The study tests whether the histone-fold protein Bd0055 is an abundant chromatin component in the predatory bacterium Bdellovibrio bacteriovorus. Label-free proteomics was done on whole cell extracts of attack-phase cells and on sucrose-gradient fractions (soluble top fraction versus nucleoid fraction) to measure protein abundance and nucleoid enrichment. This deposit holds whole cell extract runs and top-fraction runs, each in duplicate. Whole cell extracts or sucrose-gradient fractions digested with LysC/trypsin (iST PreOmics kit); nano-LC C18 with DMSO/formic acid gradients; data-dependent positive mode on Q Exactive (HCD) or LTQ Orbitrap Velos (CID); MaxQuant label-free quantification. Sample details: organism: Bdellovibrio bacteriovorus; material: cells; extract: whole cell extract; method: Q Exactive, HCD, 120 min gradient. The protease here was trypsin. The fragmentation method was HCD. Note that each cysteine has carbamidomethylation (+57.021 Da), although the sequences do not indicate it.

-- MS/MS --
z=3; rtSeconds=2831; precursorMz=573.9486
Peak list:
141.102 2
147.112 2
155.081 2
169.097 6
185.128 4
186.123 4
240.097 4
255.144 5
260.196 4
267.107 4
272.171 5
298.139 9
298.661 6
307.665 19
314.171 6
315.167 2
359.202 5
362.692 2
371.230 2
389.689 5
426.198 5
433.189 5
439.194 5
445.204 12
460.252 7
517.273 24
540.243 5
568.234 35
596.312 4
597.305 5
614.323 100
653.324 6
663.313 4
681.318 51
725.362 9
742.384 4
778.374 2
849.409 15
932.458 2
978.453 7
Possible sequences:
- ATEHEIPAEQPGTSPR | 0.99
PTMs: none
Monoisotopic mass: 1718.8224 Da
Mass error: +0.9 ppm
Backbone bonds with an ion: 11 of 15
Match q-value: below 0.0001
Measured neutral mass: 1718.824 Da
Residues whose order the peaks leave open: A1-H4, P15-R16
Explained peaks: y2 272.171 | y3 359.202 | y4 460.252 | y5 517.273 | y6 614.323 | y6++ 307.665 | y7 742.384 | b4 439.194 | b5 568.234 | b6 681.318 | b7 778.374 | b7++ 389.689 | b8 849.409 | b9 978.453 | y2-NH3 255.144 | y6-H2O 596.312 | y6-NH3 597.305 | y6-H2O++ 298.661 | y7-NH3 725.362 | y7-H2O++ 362.692 | b2-H2O 155.081 | b6-H2O 663.313 | a5 540.243 | a6 653.324 | internal PA-CO 141.102 | internal PA 169.097 | internal EH 267.107 | internal PAE 298.139 | internal PAEQ 426.198